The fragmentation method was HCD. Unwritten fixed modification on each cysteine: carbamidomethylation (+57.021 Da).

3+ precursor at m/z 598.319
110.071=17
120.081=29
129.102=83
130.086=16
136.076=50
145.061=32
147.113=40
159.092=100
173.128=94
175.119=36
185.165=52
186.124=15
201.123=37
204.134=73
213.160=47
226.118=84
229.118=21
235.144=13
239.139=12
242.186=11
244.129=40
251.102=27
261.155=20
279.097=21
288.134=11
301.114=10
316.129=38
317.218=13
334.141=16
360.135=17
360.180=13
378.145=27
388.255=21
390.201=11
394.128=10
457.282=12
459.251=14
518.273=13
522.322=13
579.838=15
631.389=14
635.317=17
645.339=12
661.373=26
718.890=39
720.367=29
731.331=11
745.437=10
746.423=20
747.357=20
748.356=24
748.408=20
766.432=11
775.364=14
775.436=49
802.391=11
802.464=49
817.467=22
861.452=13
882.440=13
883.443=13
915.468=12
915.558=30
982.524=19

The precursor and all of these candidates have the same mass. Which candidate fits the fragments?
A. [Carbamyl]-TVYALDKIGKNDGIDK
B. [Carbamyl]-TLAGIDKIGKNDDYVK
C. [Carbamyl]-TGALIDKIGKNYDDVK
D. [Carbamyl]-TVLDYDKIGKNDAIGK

It's D: [Carbamyl]-TVLDYDKIGKNDAIGK. Matched b and y ions by option: 3 for A, 2 for B, 2 for C and 6 for D.

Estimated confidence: 99%
Marked peaks:
y1-18	129.10
y1-17	130.09
Y immonium	136.08
b1	145.06
y1	147.11
y2-18	186.12
y2	204.13
b2-18	226.12
b2	244.13
int. NDA	301.11
y3	317.22
y4	388.26